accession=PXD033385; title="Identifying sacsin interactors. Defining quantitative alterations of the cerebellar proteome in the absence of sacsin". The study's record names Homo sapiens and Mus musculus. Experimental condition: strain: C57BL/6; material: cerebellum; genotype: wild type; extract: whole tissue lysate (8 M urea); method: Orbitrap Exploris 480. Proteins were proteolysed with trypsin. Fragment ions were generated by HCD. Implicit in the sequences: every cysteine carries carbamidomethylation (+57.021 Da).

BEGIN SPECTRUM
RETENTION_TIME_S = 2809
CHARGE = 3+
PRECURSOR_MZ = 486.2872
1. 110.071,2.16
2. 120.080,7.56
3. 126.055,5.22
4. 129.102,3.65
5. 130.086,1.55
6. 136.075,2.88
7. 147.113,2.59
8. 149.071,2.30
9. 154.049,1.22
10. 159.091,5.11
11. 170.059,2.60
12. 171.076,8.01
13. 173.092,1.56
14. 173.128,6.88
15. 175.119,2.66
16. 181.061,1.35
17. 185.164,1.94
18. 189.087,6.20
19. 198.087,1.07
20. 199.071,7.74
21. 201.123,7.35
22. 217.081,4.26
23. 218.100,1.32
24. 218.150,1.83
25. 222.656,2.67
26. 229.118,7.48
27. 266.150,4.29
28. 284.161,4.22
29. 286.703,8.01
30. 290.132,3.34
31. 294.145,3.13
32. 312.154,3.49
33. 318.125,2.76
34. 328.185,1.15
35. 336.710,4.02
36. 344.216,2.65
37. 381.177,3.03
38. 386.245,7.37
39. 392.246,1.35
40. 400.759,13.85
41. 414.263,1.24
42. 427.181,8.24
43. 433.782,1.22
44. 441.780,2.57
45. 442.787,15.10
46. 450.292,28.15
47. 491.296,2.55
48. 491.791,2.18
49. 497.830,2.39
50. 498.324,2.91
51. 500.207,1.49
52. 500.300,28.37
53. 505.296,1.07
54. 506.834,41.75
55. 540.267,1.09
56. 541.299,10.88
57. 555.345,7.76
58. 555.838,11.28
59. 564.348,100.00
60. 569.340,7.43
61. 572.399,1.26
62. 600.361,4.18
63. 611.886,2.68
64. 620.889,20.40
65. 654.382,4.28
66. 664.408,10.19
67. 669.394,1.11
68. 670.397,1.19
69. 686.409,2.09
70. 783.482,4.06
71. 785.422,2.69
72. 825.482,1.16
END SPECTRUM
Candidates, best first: {"ESIDLVLDRIRK": "99%"}
Molecular formula: C63H113N19O20; Calculated mass: 1455.8409 Da; Cleavages seen: 9 of 11; Neutral mass: 1455.840 Da
Fragment matches: y1-H2O at 129.102, y1-NH3 at 130.086, y1 at 147.113, internal-SI-CO at 173.128, a2 at 189.087, b2-H2O at 199.071, internal-SI at 201.123, b2 at 217.081, internal-ID at 229.118, y4++ at 286.703, b3-H2O at 312.154, internal-DLV at 328.185, y5++ at 344.216, y6-NH3++ at 392.246, y6++ at 400.759, y10+++ at 414.263, b4-H2O at 427.181, y7-NH3++ at 441.780, y7++ at 450.292, y8-H2O++ at 497.830, y8-NH3++ at 498.324, y8++ at 506.834, b5-H2O at 540.267, y9-H2O++ at 555.345, y9-NH3++ at 555.838, y9++ at 564.348, y4 at 572.399, y10-H2O++ at 611.886, y10++ at 620.889, y11++ at 664.408, y5-NH3 at 670.397, y6-NH3 at 783.482